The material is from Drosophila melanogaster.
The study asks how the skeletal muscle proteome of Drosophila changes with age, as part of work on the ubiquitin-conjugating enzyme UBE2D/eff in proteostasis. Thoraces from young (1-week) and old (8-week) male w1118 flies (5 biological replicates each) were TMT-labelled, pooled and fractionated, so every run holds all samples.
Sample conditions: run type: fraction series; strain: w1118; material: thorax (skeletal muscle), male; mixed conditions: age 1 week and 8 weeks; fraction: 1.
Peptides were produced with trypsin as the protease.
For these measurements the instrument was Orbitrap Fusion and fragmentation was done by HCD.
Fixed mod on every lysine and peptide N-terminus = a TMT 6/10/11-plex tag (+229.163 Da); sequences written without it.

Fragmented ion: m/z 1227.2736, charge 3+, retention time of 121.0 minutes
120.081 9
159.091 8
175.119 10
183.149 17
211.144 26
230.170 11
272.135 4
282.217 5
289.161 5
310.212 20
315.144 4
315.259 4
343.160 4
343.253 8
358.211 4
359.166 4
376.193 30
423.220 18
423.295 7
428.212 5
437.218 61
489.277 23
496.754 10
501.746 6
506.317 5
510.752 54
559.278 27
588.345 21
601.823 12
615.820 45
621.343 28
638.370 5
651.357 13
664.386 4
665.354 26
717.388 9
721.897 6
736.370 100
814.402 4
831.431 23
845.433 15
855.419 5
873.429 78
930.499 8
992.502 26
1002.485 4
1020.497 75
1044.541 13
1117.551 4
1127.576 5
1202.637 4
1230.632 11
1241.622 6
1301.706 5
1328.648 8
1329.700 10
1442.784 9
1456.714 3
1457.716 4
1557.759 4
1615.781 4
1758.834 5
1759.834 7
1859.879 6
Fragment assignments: 120.08 is immonium F | 159.09 is immonium W | 175.12 is y1 | 183.15 is PL-CO internal | 211.14 is PL internal | 230.17 is cleaved tag | 272.14 is y2-NH3 | 289.16 is y2 | 310.21 is PLV internal | 315.14 is WQ internal | 315.26 is a1 | 343.16 is VNE internal | 343.25 is b1 | 358.21 is FPL internal | 359.17 is y3-NH3 | 376.19 is y3 | 423.30 is PLVI internal | 428.21 is b5-H2O(2+) | 437.22 is b5(2+) | 489.28 is y4 | 501.75 is b6-H2O(2+) | 506.32 is b2 | 510.75 is b6(2+) | 559.28 is b7(2+) | 588.35 is y5 | 615.82 is b8(2+) | 621.34 is b3 | 665.35 is b9(2+) | 717.39 is y6 | 721.90 is b10(2+) | 736.37 is b4 | 814.40 is y7-NH3 | 831.43 is y7 | 845.43 is a5 | 855.42 is b5-H2O | 873.43 is b5 | 930.50 is y8 | 992.50 is b15-H2O(2+) | 1002.49 is b6-H2O | 1020.50 is b6 | 1044.54 is y9 | 1117.55 is b7 | 1127.58 is y10-CH4SO | 1202.64 is a8 | 1230.63 is b8 | 1241.62 is y11-CH4SO | 1301.71 is a9 | 1328.65 is y12-CH4SO | 1329.70 is b9 | 1442.78 is b10 | 1456.71 is y13-CH4SO | 1457.72 is y13-CH4SO M+1 | 1557.76 is y14-CH4SO | 1758.83 is y17-CH4SO | 1759.83 is y17-CH4SO M+1 | 1859.88 is y18-CH4SO
Peptide matches: {"LYDDHFPLVIWQTGSGTQSNM(+15.99)NVNEVISNR": "98%"}
Modifications: oxidation on M21; Elemental formula: C158[13C]4H248N43[15N]O52S; Monoisotopic mass: 3678.7939 Da; Explained intensity: 93%; Bond coverage: 19 of 29; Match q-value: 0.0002; From protein: fumarate hydratase (Fum1, Q8SXM1); Position in protein: 116-145; Species: Drosophila melanogaster; Observed mass: 3678.799 Da; Residues the ladder does not order: W11-M21